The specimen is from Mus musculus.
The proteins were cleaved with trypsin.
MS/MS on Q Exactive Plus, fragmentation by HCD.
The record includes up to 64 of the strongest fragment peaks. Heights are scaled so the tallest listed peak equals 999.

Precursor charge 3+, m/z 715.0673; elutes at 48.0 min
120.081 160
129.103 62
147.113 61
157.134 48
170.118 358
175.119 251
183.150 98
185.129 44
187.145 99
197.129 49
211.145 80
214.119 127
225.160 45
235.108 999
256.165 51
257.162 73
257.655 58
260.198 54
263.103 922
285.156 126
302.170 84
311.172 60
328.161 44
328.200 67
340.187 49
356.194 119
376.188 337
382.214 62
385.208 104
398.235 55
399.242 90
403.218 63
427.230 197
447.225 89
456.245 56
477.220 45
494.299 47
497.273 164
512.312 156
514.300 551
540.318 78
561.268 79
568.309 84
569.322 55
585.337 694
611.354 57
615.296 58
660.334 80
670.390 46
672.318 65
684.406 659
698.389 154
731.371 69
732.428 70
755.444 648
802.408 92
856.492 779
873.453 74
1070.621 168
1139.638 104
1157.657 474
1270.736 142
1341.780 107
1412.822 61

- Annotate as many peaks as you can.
  120.081 is immonium F, 157.134 is int(LA-CO), 175.119 is y1, 183.150 is int(PI-CO), 185.129 is int(LA), 211.145 is int(PI), 214.119 is int(GGV), 235.108 is a2, 256.165 is int(AAI), 257.655 is y4++, 263.103 is b2, 285.156 is int(AGGV), 302.170 is int(SK(hib)), 340.187 is int(PIE), 376.188 is b3, 385.208 is int(SK(hib)T-H2O), 403.218 is int(SK(hib)T), 447.225 is b4, 497.273 is y4-NH3, 514.300 is y4, 561.268 is b6, 568.309 is y5-NH3, 585.337 is y5, 660.334 is b7, 684.406 is y6, 731.371 is b8, 755.444 is y7, 802.408 is b9, 856.492 is y8, 873.453 is b10, 1070.621 is y9, 1139.638 is y10-H2O, 1157.657 is y10, 1270.736 is y11, 1341.780 is y12, 1412.822 is y13

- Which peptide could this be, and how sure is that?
  1. DFLAGGVAAAISK(hib)TAVAPIER (high)

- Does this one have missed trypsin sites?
  No, none.

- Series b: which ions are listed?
  b2, b3, b4, b6, b7, b8, b9 and b10.

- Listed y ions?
  y1, y4, y5, y6, y7, y8, y9, y10, y11, y12 and y13.